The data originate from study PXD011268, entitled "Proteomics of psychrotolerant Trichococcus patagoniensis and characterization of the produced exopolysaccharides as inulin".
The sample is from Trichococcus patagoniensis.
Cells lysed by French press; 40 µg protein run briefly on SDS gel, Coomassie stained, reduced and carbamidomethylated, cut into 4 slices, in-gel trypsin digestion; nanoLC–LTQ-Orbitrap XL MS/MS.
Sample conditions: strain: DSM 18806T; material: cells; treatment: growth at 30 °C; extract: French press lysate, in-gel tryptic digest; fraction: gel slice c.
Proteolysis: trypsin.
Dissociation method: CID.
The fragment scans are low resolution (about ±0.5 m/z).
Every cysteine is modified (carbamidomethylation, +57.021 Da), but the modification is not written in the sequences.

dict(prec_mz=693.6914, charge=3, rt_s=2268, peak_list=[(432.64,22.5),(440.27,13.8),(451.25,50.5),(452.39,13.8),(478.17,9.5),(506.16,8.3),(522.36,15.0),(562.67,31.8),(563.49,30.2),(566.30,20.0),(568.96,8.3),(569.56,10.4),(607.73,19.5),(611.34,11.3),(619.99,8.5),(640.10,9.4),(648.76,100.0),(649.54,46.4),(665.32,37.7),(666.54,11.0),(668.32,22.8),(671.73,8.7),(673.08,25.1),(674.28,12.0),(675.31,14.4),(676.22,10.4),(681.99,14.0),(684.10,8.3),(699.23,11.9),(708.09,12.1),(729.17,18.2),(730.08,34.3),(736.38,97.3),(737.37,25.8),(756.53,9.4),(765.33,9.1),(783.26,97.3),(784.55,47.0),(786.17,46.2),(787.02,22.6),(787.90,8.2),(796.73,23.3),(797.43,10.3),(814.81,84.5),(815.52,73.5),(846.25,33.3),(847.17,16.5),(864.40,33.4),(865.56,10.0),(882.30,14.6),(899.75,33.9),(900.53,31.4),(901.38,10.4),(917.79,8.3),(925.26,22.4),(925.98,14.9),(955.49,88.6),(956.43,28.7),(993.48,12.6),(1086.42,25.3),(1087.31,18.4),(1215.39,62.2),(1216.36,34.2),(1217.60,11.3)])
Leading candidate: RALVEVDGDMEKAVDYLR, almost certain
PTMs: none
Calculated monoisotopic mass: 2078.0466 Da
Explained intensity: 54%
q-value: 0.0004
Source protein: Elongation factor Ts (tsf, A0A2T5IK99)
Protein positions: 25-42
Organism: Trichococcus patagoniensis
Measured neutral mass: 2078.052 Da
Residues whose order the peaks leave open: R1-V4, E5-V6, G8-D9, Y16-R18
Peak annotations: y(3)+ = 451.25, y(4)+ = 566.30, y(5)+ = 665.32, y(6)+ = 736.38, y(7)+ = 864.40, y(8)+ = 993.48, y(9)++ = 562.67, y(11)++ = 648.76, b(4)+ = 440.27, b(6)+ = 668.32, b(7)+ = 783.26, b(9)+ = 955.49, b(9)++ = 478.17, b(10)+ = 1086.42, b(11)+ = 1215.39, b(13)++ = 708.09, b(15)++ = 814.81, b(7)-H2O+ = 765.33, y(3)+ 13C = 452.39, y(6)+ 13C = 737.37, y(7)+ 13C = 865.56, b(9)+ 13C = 956.43, b(10)+ 13C = 1087.31, b(11)+ 13C = 1216.36